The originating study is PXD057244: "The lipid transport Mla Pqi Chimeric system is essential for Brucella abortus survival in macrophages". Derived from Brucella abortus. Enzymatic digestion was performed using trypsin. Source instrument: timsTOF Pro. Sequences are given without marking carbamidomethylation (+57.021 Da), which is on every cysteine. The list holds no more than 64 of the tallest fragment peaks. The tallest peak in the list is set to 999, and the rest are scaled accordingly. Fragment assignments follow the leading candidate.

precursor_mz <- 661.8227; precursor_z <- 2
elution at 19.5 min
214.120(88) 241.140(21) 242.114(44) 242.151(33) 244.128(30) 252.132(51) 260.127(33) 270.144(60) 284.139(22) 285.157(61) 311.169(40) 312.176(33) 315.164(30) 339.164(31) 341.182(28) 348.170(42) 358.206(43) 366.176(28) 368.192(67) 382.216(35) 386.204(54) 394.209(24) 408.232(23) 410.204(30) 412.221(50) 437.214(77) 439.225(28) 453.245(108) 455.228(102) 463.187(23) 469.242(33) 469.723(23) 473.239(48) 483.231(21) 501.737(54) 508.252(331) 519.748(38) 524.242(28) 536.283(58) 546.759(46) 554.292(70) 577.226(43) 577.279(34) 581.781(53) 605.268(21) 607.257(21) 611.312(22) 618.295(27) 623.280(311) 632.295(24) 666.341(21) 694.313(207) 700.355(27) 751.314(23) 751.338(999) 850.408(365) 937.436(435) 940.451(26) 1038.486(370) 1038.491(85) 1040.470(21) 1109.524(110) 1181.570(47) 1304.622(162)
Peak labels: 508.25 = y4 | 623.28 = y5 | 694.31 = y6 | 751.34 = y7 | 850.41 = y8 | 937.44 = y9 | 1038.49 = y10 | 519.75 = y10²⁺ | 1109.52 = y11 | 214.12 = b3 | 285.16 = b4 | 386.20 = b5 | 473.24 = b6 | 605.27 = y5-H2O | 581.78 = y12-H2O²⁺ | 368.19 = b5-H2O | 455.23 = b6-H2O | 554.29 = b7-H2O | 611.31 = b8-H2O | 244.13 = internal AAT | 315.16 = internal AAAT
Proposed peptides:
* AAAATSVGADGFER: confident, 99%
Modifications: none; Explained intensity: 69%; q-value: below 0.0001; Order not fixed by the main ion series: G11-R14